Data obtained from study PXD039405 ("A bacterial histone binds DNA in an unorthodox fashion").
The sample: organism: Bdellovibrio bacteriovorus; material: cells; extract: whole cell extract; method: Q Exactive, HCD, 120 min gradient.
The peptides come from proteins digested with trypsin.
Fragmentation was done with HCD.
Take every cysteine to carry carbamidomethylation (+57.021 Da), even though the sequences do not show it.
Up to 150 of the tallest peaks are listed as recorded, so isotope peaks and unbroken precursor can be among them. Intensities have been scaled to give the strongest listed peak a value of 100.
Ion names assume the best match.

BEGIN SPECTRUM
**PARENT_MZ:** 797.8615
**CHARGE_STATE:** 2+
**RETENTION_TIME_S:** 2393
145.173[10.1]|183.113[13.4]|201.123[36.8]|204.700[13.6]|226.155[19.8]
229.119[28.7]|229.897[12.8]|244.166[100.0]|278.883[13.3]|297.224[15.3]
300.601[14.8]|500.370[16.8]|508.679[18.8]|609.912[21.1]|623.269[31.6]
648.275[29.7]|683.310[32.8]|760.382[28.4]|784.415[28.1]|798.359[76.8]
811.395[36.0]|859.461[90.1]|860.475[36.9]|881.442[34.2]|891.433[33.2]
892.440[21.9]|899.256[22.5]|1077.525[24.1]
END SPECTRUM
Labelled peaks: [(244.166, "y2 +PK"), (760.382, "y7"), (891.433, "y8 +M"), (1077.525, "y10 +SV"), (229.119, "b2 +EV"), (226.155, "y2-H2O"), (201.123, "a2"), (892.440, "y8 iso1")]
Suggested sequence: EVECSVMGHNHAPK (confidence 90%)
Modifications: only the fixed ones; Chemical formula: C65H103N21O22S2; Theoretical neutral mass: 1593.7028 Da; Precursor error: +3.5 ppm; Share of listed intensity explained: 34%; Backbone bonds with an ion: 5 of 13; Protein: D-alanine--D-alanine ligase (ddl, Q6MQ94); Location: 226-239; Neutral mass: 1593.708 Da